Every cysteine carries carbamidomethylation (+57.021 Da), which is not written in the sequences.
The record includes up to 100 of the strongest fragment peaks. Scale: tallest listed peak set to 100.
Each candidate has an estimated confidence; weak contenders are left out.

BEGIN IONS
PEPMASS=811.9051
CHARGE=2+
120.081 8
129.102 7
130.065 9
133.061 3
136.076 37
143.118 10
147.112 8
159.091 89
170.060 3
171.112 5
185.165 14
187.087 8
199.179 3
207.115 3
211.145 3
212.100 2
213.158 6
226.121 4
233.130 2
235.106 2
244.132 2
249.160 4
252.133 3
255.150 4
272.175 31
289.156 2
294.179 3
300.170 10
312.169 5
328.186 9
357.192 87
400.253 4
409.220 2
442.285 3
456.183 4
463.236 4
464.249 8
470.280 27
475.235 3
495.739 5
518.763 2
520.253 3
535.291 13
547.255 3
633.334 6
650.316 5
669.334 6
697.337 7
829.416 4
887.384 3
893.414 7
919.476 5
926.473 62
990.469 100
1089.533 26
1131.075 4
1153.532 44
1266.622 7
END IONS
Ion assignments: 129.10 -> y1-H2O, 136.08 -> imm(Y), 143.12 -> a2, 147.11 -> y1, 159.09 -> imm(W), 171.11 -> b2, 272.18 -> int(WI-CO), 300.17 -> int(WI), 357.19 -> b3, 400.25 -> y4-CH4SO, 463.24 -> int(WIY), 464.25 -> y4, 470.28 -> b4, 495.74 -> y9++, 535.29 -> y5, 633.33 -> b5, 650.32 -> y6, 829.42 -> y8-CH4SO, 893.41 -> y8, 926.47 -> y9-CH4SO, 990.47 -> y9, 1089.53 -> y10-CH4SO, 1153.53 -> y10, 1266.62 -> y11
Rank 1: AVWIYPGWDAGIM(ox)K
Reliability: 99%
PTMs: oxidation on M13
Formula: C78H111N17O19S
Calculated monoisotopic mass: 1621.7963 Da
Protein: DUF4468 domain-containing protein (SAMN05444388_101838, A0A1M5HF90)
Observed mass: 1621.796 Da
Order not shown by the fragments: A1-V2, G7-W8, G11-M13

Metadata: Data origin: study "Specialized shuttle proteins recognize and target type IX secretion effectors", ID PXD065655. The biological material was derived from Flavobacterium johnsoniae. Protein digestion was performed with trypsin. The instrument was Q Exactive Plus. Peaks come from MaxQuant's processed lists, in which most multiply charged fragments are given as 1+.